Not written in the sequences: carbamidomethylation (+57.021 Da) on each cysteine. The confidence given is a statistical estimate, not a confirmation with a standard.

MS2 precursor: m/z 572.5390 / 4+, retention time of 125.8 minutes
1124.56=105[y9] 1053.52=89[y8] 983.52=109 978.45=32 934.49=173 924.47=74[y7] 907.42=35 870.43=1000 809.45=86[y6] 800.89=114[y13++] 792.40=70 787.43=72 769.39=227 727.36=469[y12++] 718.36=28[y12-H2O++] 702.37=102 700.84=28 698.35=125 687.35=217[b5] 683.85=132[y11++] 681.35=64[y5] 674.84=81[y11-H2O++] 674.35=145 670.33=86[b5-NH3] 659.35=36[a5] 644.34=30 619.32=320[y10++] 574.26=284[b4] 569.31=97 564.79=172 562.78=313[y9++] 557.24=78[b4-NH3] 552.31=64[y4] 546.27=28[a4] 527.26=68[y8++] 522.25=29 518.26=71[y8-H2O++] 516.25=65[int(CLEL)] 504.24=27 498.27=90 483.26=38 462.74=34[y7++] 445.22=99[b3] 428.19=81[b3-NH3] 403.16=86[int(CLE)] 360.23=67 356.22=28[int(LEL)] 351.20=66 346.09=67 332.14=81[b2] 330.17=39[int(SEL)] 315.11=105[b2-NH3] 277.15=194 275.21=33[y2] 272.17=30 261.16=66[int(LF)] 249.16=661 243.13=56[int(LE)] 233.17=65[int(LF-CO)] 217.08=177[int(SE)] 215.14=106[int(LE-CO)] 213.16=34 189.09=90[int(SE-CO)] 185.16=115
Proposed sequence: [+43.0058]-KCLELFSELAEDKENYKK [near certain, 99%]
Mods: carbamylation on the N-terminus
Calculated monoisotopic mass: 2286.1202 Da
Backbone bonds with an ion: 14 of 17
Protein's organism: Homo sapiens
Order not fixed by the main ion series: K1-C2, N15-Y16

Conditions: Species sampled: Homo sapiens. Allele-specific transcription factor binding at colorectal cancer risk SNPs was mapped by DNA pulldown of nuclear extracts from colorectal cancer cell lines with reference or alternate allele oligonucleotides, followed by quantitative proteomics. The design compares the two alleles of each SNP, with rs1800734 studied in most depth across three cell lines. Peptides were generated by digestion with trypsin. Fragment ions were generated by HCD.